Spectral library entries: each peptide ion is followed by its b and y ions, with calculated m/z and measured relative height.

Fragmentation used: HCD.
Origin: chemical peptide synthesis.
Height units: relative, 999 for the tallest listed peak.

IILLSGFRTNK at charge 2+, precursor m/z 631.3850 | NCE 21
147.113	70 = y1
227.175	719 = b2
261.156	20 = y2
340.259	649 = b3
362.203	40 = y3
405.217	20 = y7^2
453.344	190 = b4
461.759	150 = y8^2
518.305	999 = y4
540.376	70 = b5
558.332	30 = b10^2
574.843	180 = y10^2
597.397	30 = b6
665.373	80 = y5
722.394	330 = y6
809.426	729 = y7
900.567	50 = b8
922.510	390 = y8
1001.614	30 = b9
1035.595	500 = y9
1115.657	60 = b10

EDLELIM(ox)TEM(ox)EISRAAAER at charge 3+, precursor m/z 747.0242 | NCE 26
175.119	40 = y1
245.077	210 = b2
337.191	10 = y6^2
358.161	160 = b3
375.199	10 = y3
380.707	30 = y7^2
487.203	190 = b4
501.770	30 = y9^2
575.288	60 = y10^2
600.288	140 = b5
639.809	90 = y11^2
690.333	370 = y12^2
713.372	50 = b6
763.851	999 = y13^2
820.393	879 = y14^2
876.935	609 = y15^2
941.456	300 = y16^2
997.998	90 = y17^2
1055.511	40 = y18^2

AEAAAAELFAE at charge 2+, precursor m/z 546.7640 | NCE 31
148.060	999 = y1
201.087	450 = b2
219.098	769 = y2
272.124	340 = b3
343.161	230 = b4
366.166	120 = y3
414.198	230 = b5
479.250	50 = y4
485.235	150 = b6
614.278	320 = b7
727.362	320 = b8
874.430	70 = b9

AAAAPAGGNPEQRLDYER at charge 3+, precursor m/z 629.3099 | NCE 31
143.081	100 = b2
175.119	30 = y1
214.119	300 = b3
285.156	60 = b4
467.225	70 = y3
490.251	30 = y7^2
603.299	30 = y9^2
660.321	10 = y10^2
688.831	20 = y11^2
717.342	180 = y12^2
752.861	170 = y13^2
801.387	999 = y14^2
836.906	70 = y15^2
872.424	90 = y16^2

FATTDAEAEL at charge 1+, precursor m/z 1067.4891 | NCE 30
219.113	999 = b2
261.145	177 = y2
320.160	548 = b3
536.235	774 = b5
607.272	483 = b6
736.315	677 = b7
807.352	387 = b8

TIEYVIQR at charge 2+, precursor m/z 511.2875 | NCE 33
175.119	110 = y1
215.139	210 = b2
303.178	70 = y2
344.182	50 = b3
416.262	130 = y3
515.330	150 = y4
678.393	360 = y5
807.436	999 = y6
920.520	20 = y7

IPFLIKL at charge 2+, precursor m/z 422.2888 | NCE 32
132.102	170 = y1
211.144	100 = b2
260.197	599 = y2
317.220	20 = y5^2
356.741	40 = b6^2
358.213	999 = b3
365.747	839 = y6^2
373.281	250 = y3
471.297	280 = b4
486.365	230 = y4
633.433	370 = y5
712.476	20 = b6
730.486	320 = y6

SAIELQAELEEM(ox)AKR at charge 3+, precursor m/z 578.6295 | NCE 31
159.076	440 = b2
175.119	220 = y1
272.160	260 = b3
303.214	60 = y2
325.668	20 = y5^2
374.251	90 = y3
390.189	40 = y6^2
401.203	170 = b4
446.731	150 = y7^2
511.253	120 = y8^2
514.287	50 = b5
521.286	80 = y4
546.771	480 = y9^2
610.801	440 = y10^2
642.346	10 = b6
650.329	290 = y5
667.343	999 = y11^2
731.864	909 = y12^2
779.372	420 = y6
780.385	130 = b14^2
788.406	410 = y13^2
823.925	40 = y14^2
892.456	410 = y7
1021.498	330 = y8
1092.535	539 = y9
1220.594	110 = y10
1333.678	20 = y11

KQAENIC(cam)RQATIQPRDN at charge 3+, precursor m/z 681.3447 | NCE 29
133.061	20 = y1
257.161	60 = b2
328.198	30 = b3
457.241	20 = b4
500.753	40 = b8^2
501.242	110 = y4
564.783	30 = b9^2
599.818	20 = y10^2
600.301	70 = b10^2
629.300	60 = y5
650.825	50 = b11^2
679.833	110 = y11^2
684.367	20 = b6
707.367	40 = b12^2
736.375	50 = y12^2
742.384	60 = y6
771.396	70 = b13^2
793.397	180 = y13^2
843.432	60 = y7
857.918	190 = y14^2
893.437	999 = y15^2
914.469	30 = y8
957.466	819 = y16^2
1042.528	20 = y9

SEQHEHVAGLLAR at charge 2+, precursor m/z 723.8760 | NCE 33
175.119	274 = y1
217.082	118 = b2
246.156	59 = y2
345.140	78 = b3
359.240	98 = y3
418.759	39 = y8^2
472.324	20 = y4
482.199	294 = b4
483.280	39 = y9^2
488.218	59 = b9^2
529.346	215 = y5
544.760	39 = b10^2
551.809	509 = y10^2
600.383	627 = y6
611.242	411 = b5
615.839	157 = y11^2
680.360	59 = y12^2
699.451	470 = y7
748.301	215 = b6
836.510	999 = y8
847.369	176 = b7
918.406	78 = b8
965.553	666 = y9
975.428	39 = b9
1088.512	78 = b10
1102.612	235 = y10
1201.596	39 = b11
1230.670	20 = y11
1272.633	39 = b12

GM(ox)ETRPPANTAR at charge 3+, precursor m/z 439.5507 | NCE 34
175.119	170 = y1
205.064	110 = b2
246.156	30 = y2
315.172	40 = y6^2
334.107	10 = b3
344.658	10 = b6^2
347.204	50 = y3
363.698	190 = y7^2
441.749	120 = y8^2
461.247	150 = y4
492.273	649 = y9^2
532.284	70 = y5
556.794	999 = y10^2
591.255	20 = b5
629.337	140 = y6
726.389	410 = y7

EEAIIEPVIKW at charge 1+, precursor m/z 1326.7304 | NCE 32
259.092	210 = b2
330.130	989 = b3
333.192	599 = y2
443.214	829 = b4
446.276	300 = y3
556.298	330 = b5
642.397	999 = y5
685.340	300 = b6
771.440	90 = y6
881.461	160 = b8
884.524	60 = y7
1068.645	90 = y9

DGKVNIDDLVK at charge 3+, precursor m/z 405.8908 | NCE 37
147.113	999 = y1
173.056	20 = b2
246.181	629 = y2
301.151	210 = b3
359.265	260 = y3
400.219	460 = b4
474.292	330 = y4
514.262	490 = b5
589.319	529 = y5
627.346	20 = b6
702.403	70 = y6
816.446	20 = y7
915.515	20 = y8